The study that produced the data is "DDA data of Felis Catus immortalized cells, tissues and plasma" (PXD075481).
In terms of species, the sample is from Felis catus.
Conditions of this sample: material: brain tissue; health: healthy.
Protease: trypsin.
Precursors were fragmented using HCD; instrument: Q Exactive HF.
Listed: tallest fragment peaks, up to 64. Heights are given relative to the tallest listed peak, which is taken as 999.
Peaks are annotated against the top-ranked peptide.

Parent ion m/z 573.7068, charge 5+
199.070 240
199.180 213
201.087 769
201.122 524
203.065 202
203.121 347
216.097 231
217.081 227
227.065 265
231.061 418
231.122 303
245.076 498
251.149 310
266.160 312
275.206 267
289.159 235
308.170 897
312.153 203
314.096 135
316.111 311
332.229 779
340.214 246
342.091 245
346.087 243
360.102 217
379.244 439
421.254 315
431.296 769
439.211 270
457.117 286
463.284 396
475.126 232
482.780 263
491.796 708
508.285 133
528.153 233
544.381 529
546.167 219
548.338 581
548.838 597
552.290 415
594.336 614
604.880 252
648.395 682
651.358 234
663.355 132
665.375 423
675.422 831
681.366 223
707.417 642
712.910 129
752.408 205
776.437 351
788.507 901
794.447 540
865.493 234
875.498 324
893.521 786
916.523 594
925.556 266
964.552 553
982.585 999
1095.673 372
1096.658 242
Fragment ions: int LGH (308.170), b8 (893.521), y3 (332.229), y4 (431.296), b6 (707.417), b5 (594.336), b9 (964.552), b7 (794.447), y5 (544.381), b3 (379.244), b7-H2O (776.437), b8-H2O (875.498), int LLGH (421.254), b2 (266.160), int AED (316.111), y2 (275.206), b9^2 (482.780), int EDD-H2O (342.091), int DDD (346.087), b5-NH3^2 (289.159), int EDDD (475.126), int EDD (360.102)
Peptide call: KHISQISVAEDDDESLLGHVM[Oxidation]IVGKK (0.70); alternatively KHISQISVAEDDDESLLGH[Oxidation]VMIVGKK (0.20)
Observed mass: 2863.498 Da